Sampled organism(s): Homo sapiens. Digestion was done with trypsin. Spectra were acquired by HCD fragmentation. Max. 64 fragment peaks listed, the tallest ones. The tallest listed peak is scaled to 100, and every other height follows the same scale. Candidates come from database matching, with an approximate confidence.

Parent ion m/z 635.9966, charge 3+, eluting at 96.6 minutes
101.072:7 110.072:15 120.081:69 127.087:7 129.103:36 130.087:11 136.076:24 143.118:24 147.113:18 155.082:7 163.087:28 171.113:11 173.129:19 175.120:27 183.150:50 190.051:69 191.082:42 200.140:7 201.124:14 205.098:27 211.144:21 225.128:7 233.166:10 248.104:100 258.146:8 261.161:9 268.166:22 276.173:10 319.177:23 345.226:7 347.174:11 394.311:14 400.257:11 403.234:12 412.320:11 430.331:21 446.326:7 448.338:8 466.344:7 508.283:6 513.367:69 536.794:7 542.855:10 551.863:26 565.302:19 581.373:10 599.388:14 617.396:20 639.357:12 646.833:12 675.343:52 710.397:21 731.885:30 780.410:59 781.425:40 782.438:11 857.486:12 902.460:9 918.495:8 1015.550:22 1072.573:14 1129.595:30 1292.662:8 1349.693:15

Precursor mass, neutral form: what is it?
By the relation M = (m/z − 1.00728) × 3, M is 1904.968 Da.

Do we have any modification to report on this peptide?
Yes. The peptide carries the following: carbamylation on the N-terminus.

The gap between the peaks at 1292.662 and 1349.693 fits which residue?
Gap: 57.031 | Match: glycine (G) | Residue mass: 57.021

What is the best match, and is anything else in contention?
(+43.01)-FGVPLGYGGPHAAFFAVR [0.99]

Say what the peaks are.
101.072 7 n/a
110.072 15 imm H
120.081 69 imm F
127.087 7 int. GP-CO
129.103 36 n/a
130.087 11 n/a
136.076 24 imm Y
143.118 24 int. LG-CO
147.113 18 n/a
155.082 7 int. GP
163.087 28 a1
171.113 11 int. LG
173.129 19 n/a
175.120 27 y1
183.150 50 int. PL-CO
190.051 69 n/a
191.082 42 b1
200.140 7 n/a
201.124 14 n/a
205.098 27 n/a
211.144 21 int. PL
225.128 7 n/a
233.166 10 n/a
248.104 100 b2
258.146 8 n/a
261.161 9 n/a
268.166 22 int. PLG
276.173 10 n/a
319.177 23 a3
345.226 7 y3
347.174 11 b3
394.311 14 n/a
400.257 11 n/a
403.234 12 n/a
412.320 11 n/a
430.331 21 n/a
446.326 7 n/a
448.338 8 n/a
466.344 7 n/a
508.283 6 y9(2+)
513.367 69 n/a
536.794 7 y10(2+)
542.855 10 n/a
551.863 26 n/a
565.302 19 y11(2+)
581.373 10 n/a
599.388 14 n/a
617.396 20 n/a
639.357 12 y5
646.833 12 y12(2+)
675.343 52 y13(2+)
710.397 21 y6
731.885 30 y14(2+)
780.410 59 y15(2+)
781.425 40 n/a
782.438 11 n/a
857.486 12 n/a
902.460 9 n/a
918.495 8 y8
1015.550 22 y9
1072.573 14 y10
1129.595 30 y11
1292.662 8 y12
1349.693 15 y13

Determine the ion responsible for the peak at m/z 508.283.
At m/z 508.283 the ion is y9(2+), which denotes the last 9 residues (PHAAFFAVR), charge 2+.

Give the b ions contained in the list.
b1, b2 and b3.

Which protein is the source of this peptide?
Glycine dehydrogenase (decarboxylating), mitochondrial (GLDC, P23378), residues 320 to 337.